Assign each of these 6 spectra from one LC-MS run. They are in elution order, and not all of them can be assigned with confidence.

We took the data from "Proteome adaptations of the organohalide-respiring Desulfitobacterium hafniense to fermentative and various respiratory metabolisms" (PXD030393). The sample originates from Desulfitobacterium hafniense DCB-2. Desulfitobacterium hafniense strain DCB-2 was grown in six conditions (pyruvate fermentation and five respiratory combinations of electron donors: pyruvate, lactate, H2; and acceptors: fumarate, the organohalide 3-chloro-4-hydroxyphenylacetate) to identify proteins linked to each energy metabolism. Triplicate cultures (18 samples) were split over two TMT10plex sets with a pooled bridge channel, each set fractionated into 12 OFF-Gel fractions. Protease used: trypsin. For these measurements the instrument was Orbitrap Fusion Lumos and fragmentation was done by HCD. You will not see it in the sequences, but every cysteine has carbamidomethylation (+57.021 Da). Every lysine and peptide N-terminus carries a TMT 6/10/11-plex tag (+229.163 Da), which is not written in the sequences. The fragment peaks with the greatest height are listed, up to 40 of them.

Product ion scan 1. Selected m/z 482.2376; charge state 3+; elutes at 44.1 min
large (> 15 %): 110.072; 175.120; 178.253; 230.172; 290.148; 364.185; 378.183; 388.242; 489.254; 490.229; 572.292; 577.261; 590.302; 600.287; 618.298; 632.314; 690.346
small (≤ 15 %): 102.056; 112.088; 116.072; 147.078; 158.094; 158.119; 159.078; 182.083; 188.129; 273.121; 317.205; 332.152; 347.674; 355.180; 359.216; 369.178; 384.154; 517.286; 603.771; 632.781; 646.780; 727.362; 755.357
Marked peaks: no assignments
ID: no confident match

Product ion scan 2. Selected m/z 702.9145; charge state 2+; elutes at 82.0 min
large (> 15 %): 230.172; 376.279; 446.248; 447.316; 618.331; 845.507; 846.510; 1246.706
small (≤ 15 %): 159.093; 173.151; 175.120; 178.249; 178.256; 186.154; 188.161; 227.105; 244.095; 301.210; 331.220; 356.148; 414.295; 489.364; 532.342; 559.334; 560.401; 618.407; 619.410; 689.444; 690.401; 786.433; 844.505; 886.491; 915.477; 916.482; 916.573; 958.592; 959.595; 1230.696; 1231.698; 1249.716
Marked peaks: y(1) +K 376.28; y(2) +L 489.36; y(3) +E 618.41; y(5) +PE 844.51; b(1) +T 331.22; b(2) +D 446.25; b(3) +L 559.33; internal PEE 356.15; tag ion 230.17; y(3) 13C 619.41; y(5) 13C 845.51; y(5) 13C2 846.51
ID: TDLPEELK picked at isotope +2
Match confidence: 0.90
Alternative assignments: none
Protein: CRISPR-associated protein TM1801 (Dhaf_2185, B8FSK8) | Order not fixed by the main ion series: P4-E5

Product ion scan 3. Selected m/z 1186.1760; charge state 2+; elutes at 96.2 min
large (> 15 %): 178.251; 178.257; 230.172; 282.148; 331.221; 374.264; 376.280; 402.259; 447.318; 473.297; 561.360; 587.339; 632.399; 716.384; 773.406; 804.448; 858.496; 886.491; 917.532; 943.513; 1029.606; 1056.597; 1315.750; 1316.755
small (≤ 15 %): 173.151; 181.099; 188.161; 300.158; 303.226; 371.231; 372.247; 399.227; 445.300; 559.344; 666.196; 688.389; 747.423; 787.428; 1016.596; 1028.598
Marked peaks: y(1) +K 376.28; y(2) +A 447.32; y(3) +N 561.36; y(4) +A 632.40; y(5) +D 747.42; y(6) +G 804.45; y(7) +I 917.53; y(8) +V 1016.60; y(11) +PTT 1315.75; b(1) +T 331.22; b(2) +A 402.26; b(3) +A 473.30; b(4) +N 587.34; b(5) +E 716.38; b(6) +G 773.41; b(7) +I 886.49; b(8) +G 943.51; b(9) +L 1056.60; y(6)-NH3 787.43; a(1) 303.23; a(2) 374.26; a(3) 445.30; a(4) 559.34; a(5) 688.39; a(7) 858.50; a(9) 1028.60; internal EGI-H2O 282.15; internal EGI 300.16; internal TVIG 371.23; internal PTTV 399.23; tag ion 230.17; y(11) 13C 1316.76
ID: TAANEGIGLPTTVIGDANAK
Match confidence: 0.99
Alternative assignments: none
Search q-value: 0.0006 | Protein: Basic membrane lipoprotein (Dhaf_2259, B8FSS9) | Cleavage: one end was not made by the enzyme | Order not fixed by the main ion series: P10-T12

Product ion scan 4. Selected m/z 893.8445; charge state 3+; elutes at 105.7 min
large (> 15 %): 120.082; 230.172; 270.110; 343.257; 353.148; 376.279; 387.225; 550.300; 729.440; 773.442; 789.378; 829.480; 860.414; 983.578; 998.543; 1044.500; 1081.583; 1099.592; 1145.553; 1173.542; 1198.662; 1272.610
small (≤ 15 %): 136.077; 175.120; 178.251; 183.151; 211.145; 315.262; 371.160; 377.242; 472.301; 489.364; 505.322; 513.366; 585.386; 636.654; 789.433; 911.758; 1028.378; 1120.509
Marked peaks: no assignments
ID: not identified

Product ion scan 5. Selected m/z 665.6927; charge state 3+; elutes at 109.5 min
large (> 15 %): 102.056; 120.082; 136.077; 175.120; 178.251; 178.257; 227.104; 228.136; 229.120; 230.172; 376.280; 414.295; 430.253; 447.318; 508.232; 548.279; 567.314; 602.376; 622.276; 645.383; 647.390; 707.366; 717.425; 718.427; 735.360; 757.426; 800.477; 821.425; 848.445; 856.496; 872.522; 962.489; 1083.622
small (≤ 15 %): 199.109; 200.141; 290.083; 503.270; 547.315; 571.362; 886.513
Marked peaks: y(1) +R 175.12; y(7) 821.43; b(2) +M[Dioxidation]D 508.23; b(3) +N 622.28; b(4) +L 735.36; b(5) +I 848.45; b(6) +N 962.49; y(5)-CH4SO 571.36; y(7)-CH4SO 757.43; y(8)-CH4SO 856.50; y(10)-CH4SO 1083.62; a(4) 707.37; imm. E 102.06; tag ion 230.17
ID: M[Dioxidation]DNLINLVGEM[Oxidation]VITR
Match confidence: 0.90
Alternative assignments: none
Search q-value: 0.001 | Protein: Chemotaxis protein CheA (Dhaf_4155, B8FTS1) | Order not fixed by the main ion series: M1-D2, L7-V8, G9-T14

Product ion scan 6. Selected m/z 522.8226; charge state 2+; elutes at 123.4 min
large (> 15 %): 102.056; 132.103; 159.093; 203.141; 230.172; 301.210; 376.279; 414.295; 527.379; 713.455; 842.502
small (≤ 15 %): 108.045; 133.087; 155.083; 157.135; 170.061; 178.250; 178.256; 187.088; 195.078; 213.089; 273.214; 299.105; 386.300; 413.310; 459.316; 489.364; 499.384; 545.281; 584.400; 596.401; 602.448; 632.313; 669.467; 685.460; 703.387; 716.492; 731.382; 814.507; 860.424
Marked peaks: y(1) +L 132.10; y(2) +A 203.14; b(1) +A 301.21; b(2) +I 414.30; b(3) +L 527.38; b(4) +W 713.46; b(5) +E 842.50; a(1) 273.21; a(2) 386.30; a(3) 499.38; a(5) 814.51; imm. E 102.06; imm. W 159.09; tag ion 230.17
ID: AILWEAL
Match confidence: 0.98
Alternative assignments: none
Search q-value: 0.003 | Protein: CO dehydrogenase/acetyl-CoA synthase delta subunit, TIM barrel (Dhaf_2793, B8FX98) | Cleavage: one end was not made by the enzyme | Order not fixed by the main ion series: none